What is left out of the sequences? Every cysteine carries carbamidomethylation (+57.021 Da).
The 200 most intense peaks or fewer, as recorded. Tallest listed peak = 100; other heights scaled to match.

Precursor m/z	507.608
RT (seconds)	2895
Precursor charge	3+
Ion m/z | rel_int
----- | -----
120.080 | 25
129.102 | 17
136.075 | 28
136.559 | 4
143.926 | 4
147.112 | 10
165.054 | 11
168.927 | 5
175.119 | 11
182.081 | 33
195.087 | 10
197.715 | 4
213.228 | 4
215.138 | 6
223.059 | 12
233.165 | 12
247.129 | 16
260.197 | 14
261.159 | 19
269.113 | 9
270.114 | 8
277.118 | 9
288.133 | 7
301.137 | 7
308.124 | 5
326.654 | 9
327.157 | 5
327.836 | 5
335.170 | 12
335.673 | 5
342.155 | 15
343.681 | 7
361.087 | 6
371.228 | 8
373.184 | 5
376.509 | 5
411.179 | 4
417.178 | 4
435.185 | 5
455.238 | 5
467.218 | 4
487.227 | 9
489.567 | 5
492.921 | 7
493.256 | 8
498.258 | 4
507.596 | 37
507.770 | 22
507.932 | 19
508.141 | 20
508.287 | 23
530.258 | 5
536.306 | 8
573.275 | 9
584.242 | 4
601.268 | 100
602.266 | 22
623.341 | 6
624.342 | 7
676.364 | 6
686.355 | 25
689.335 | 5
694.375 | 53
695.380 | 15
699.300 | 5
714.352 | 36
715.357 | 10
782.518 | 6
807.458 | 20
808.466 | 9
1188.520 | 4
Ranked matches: {"TRDNNLLGTFELK": "secure"}
Modifications: none
Intensity explained: 48%
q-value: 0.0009
Fragment annotation:
120.080  immonium F
129.102  y1-18
147.112  y1
260.197  y2
277.118  internal FE
301.137  b5^2+
371.228  y3-18
373.184  b3
435.185  internal GTFE
487.227  b4
493.256  b9^2+
536.306  y4
573.275  a5
584.242  b5-17
601.268  b5
602.266  b5 isotope
676.364  y6-18
686.355  a6
694.375  y6
695.380  y6 isotope
714.352  b6
715.357  b6 isotope
807.458  y7
808.466  y7 isotope

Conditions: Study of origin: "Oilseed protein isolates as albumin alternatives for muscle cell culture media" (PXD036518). Recorded for this sample: organism: Brassica napus; material: rapeseed protein isolate; extract: alkaline extraction, acid precipitation, soluble at pH 7.2, ultrafiltration 3 kDa. Digest: trypsin. Instrument used: Orbitrap Exploris 480. Fragmentation used: HCD.